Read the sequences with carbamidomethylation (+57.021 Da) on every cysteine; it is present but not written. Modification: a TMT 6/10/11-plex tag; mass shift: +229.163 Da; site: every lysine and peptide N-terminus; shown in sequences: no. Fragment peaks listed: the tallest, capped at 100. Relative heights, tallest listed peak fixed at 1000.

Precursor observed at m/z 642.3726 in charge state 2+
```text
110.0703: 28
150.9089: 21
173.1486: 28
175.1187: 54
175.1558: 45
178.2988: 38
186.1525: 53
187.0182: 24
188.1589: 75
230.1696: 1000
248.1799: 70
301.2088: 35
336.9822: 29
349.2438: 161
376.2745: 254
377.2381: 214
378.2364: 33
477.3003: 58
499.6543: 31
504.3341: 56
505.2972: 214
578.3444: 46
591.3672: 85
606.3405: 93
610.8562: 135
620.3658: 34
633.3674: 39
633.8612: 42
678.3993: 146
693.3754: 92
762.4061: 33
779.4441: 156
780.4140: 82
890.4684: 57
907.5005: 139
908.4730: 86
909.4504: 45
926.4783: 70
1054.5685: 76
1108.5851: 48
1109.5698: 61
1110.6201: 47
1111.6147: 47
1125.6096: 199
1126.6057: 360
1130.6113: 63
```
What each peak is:
230.1696 → tag ion
376.2745 → y1
377.2381 → b1
505.2972 → b2
349.2438 → a1
779.4441 → y5
678.3993 → y4
907.5005 → y6
606.3405 → b3
693.3754 → b4
908.4730 → b6
591.3672 → y3
780.4140 → b5
477.3003 → a2
890.4684 → b6-H2O
504.3341 → y2
578.3444 → a3
633.8612 → prec-NH3^2
633.3674 → prec-H2O^2
762.4061 → b5-H2O
Interpretation: FQTSSQK
How sure: confident
Lower-ranked matches: none
Elemental formula: C51[13C]8H96N12[15N]2O17
Mass error: +1.5 ppm
Bonds covered: 6 of 6
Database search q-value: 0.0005
Observed mass: 1282.731 Da

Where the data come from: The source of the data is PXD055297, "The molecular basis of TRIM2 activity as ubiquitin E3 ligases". Organisms in this study: Homo sapiens and Mus musculus. Lysis, reduction/alkylation, SP3 trypsin digestion, TMT isobaric labelling, pooling, offline high pH reversed-phase fractionation; nanoLC C18 with DDA on Orbitrap Fusion Lumos, positive mode. Conditions of this sample: method: TMT isobaric labelling, high pH reversed-phase fractionation, nanoLC-MS/MS DDA; fraction: fraction 3. Digestion was done with trypsin. For these spectra the fragmentation method was HCD.